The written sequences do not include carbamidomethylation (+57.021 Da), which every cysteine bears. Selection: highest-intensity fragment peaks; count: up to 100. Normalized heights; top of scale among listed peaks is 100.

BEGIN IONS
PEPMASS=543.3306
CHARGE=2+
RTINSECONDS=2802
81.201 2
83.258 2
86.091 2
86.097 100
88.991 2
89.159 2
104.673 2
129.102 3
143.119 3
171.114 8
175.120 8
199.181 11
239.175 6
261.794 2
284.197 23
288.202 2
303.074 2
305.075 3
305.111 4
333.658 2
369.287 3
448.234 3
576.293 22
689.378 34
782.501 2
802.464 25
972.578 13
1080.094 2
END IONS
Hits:
  IGIIIQCLR 0.99
PTMs: only the fixed ones | Formula: C48H88N14O12S | Calculated mass: 1084.6427 Da | Error: +3.6 ppm | Cleavages seen: 8 of 8 | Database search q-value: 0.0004 | Protein match: Cytochrome b5 heme-binding domain-containing protein (SMACR_08743, A0A8S9A0V0) | Order not fixed by the main ion series: none
Fragment ions:
175.120: y1
288.202: y2
448.234: y3
576.293: y4
689.378: y5
802.464: y6
972.578: y8
171.114: b2
284.197: b3
143.119: a2
86.097: imm. L/I

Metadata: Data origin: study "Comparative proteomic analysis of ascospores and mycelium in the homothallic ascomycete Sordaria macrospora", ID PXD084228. The sample analysed here came from Sordaria macrospora. The study compares the proteomes of wild-type Sordaria macrospora sexual spores (ascospores) and vegetative mycelium to understand spore stress resistance. Three biological replicates per stage were analysed by label-free quantitative LC-MS after gel fractionation of each sample. Sample conditions: genotype: wild type; medium: SWG medium. Protease for the digest: trypsin. Precursors were fragmented using HCD; instrument: Q Exactive HF.